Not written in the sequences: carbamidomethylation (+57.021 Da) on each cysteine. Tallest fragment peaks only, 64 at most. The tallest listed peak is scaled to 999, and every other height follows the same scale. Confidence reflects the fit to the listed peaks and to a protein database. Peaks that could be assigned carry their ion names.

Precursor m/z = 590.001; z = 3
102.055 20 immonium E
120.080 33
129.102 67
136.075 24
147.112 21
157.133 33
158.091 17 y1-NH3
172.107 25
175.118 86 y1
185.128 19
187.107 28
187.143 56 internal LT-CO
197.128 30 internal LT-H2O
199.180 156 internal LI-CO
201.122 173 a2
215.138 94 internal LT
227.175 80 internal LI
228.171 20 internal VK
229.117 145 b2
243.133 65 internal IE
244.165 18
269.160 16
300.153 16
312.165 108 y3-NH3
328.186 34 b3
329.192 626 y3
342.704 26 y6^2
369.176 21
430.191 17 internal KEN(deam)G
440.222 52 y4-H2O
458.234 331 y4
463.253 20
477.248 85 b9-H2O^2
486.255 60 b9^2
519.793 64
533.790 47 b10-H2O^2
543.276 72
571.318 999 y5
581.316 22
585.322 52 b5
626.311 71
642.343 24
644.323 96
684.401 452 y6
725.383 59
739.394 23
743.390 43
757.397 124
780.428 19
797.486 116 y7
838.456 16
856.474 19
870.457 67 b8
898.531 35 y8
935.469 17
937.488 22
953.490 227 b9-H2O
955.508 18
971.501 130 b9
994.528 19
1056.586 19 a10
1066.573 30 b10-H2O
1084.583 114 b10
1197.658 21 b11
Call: DLVKEN(deam)GLTLIIEPGR (0.95)
Modified residues: deamidation on N6 | Molecular formula: C78H134N20O26 | Calculated monoisotopic mass: 1766.9778 Da | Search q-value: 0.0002 | Measured neutral mass: 1766.981 Da

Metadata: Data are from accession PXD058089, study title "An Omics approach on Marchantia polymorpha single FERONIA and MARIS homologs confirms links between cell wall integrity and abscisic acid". Biological source: Marchantia polymorpha. Sample details: run type: fraction series; material: thallus with rhizoids; pooled conditions: Tak-1, Tak-2, Mpfer-1, Mpmri-1; extract: strong cation exchange fractionation; fraction: SCX fraction 7. Digestion of the proteins employed trypsin. MS2 spectra: HCD, acquired on Q Exactive Plus.